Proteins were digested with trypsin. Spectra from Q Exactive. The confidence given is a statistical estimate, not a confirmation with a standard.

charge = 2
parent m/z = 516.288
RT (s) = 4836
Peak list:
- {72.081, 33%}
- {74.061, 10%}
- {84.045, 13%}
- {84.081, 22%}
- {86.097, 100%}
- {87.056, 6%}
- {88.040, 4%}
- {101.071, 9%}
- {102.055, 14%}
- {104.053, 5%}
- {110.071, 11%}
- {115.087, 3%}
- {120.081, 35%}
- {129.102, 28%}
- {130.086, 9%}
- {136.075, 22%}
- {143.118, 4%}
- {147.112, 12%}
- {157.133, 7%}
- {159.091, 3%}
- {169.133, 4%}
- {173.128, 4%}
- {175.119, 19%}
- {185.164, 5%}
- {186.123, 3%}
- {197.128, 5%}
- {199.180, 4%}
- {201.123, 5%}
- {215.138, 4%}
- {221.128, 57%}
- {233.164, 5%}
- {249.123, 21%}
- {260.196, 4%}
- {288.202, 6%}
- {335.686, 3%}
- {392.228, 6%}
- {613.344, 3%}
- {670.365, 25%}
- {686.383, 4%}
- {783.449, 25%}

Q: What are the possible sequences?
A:
- TFLGYFKR | near certain, 99%

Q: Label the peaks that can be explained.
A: 74.061 a1, 84.081 Imm-K-NH3, 86.097 Imm-L/I, 120.081 Imm-F, 136.075 Imm-Y, 175.119 y1, 221.128 a2, 249.123 b2, 335.686 y5 2+, 392.228 y6 2+, 613.344 y4, 670.365 y5, 783.449 y6

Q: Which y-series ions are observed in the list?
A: y1, y4, y5 and y6.